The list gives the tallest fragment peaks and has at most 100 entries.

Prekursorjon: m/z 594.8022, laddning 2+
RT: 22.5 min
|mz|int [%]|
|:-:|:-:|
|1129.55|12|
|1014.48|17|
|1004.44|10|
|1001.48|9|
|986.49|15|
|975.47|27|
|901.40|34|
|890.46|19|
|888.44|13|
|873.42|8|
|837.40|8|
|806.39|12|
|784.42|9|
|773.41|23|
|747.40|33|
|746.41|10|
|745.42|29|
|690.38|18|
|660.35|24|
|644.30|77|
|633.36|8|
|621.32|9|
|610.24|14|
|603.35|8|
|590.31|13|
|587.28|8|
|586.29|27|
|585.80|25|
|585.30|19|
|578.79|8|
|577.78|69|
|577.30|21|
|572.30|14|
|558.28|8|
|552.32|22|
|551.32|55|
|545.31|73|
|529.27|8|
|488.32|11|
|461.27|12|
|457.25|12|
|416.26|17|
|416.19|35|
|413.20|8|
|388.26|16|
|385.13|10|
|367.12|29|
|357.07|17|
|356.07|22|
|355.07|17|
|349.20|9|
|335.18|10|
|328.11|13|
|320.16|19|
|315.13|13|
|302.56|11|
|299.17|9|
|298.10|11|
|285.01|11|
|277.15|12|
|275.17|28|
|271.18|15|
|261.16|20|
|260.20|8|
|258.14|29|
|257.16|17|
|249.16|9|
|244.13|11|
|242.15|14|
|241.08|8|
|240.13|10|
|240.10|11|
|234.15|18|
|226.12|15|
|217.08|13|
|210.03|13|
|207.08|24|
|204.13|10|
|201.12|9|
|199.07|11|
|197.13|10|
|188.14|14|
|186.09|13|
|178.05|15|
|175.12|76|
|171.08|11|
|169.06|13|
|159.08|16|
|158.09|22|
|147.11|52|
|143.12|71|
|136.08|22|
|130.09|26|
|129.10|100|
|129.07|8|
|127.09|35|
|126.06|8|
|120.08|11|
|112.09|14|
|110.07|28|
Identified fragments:
imm. R-NH3: 112.09
y1-NH3: 158.09
y1: 175.12
y2-NH3: 271.18
b3: 416.19
y3: 416.26
b4: 529.27
y4: 545.31
parent-H2O²⁺: 585.80
parent-NH3²⁺: 586.29
b5: 644.30
y6: 773.41
y7: 888.44
b7: 901.40
y8: 975.47
a8: 986.49
b8: 1014.48
Likeliest peptide: [+57.0215]-RSDLDEQLR
Match confidence: likely
Precursor neutral mass: 1187.590 Da

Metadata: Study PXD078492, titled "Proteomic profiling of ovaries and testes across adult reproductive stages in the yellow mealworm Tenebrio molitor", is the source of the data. The sample derives from Tenebrio molitor. The study profiles the proteomes of adult yellow mealworm gonads to follow reproductive ageing. Ovaries and testes were taken from one eclosion cohort at 1, 20 and 50 days after eclosion: newly emerged adults, peak oviposition and post-peak. Recorded for this sample: material: ovary; time: 1 days post-eclosion. Digestion of the proteins employed trypsin. How were the spectra acquired? On Q Exactive HF, using HCD.